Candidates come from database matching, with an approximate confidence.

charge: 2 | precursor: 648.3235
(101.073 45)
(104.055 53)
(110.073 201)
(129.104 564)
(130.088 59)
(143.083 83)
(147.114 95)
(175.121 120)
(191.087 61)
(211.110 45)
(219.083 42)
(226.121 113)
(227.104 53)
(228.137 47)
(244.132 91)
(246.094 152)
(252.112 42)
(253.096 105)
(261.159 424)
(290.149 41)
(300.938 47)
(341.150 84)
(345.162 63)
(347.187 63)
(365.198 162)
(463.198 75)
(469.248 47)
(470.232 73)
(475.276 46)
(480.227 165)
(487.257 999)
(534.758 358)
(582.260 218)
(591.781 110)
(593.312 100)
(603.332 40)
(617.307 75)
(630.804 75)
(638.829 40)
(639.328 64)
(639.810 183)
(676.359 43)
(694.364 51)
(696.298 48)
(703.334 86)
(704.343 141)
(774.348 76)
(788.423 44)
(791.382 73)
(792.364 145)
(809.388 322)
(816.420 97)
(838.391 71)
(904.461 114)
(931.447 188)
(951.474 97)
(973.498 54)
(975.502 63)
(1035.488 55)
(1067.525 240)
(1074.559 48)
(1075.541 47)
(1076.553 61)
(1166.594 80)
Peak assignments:
147.114  y(1)
261.159  y(2)
487.257  y(4)
703.334  y(6)
816.420  y(7)
931.447  y(8)
534.758  y(9)^2
591.781  y(10)^2
228.137  b(2)
365.198  b(3)
480.227  b(4)
593.312  b(5)
694.364  b(6)
809.388  b(7)
1035.488  b(9)
129.104  y(1)-18
130.088  y(1)-17
244.132  y(2)-17
469.248  y(4)-18
470.232  y(4)-17
211.110  b(2)-17
347.187  b(3)-18
463.198  b(4)-17
791.382  b(7)-18
792.364  b(7)-17
639.810  precursor-17^2
227.104  internal PE
252.112  internal NH
253.096  internal HD
341.150  internal PEN
110.073  H immonium
Peptide matches:
1) LNHDLTDPENK, 99%
Modified residues: none; Elemental formula: C54H86N16O21; Precursor error: +13.2 ppm; Bonds covered: 9 of 10; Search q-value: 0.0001; Neutral mass: 1294.632 Da; Order taken from the database: P8-E9

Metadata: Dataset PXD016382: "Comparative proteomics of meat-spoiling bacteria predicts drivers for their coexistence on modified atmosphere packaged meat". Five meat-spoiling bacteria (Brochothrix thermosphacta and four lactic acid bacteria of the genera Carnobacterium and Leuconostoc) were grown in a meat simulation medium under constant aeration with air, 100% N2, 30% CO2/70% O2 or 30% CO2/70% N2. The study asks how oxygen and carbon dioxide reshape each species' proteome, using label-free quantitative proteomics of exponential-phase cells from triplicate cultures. Cells lysed in 8 M urea by bead beating, reduced (DTT), alkylated (chloroacetamide), trypsin digested, desalted; nanoLC C18 50 min gradient on Q Exactive HF-X, DDA, HCD, positive mode, label-free quantification. Sample details: material: bacterial cells; medium: meat simulation medium; time: exponential growth phase. The protease here was trypsin. Acquired on Q Exactive HF-X with HCD.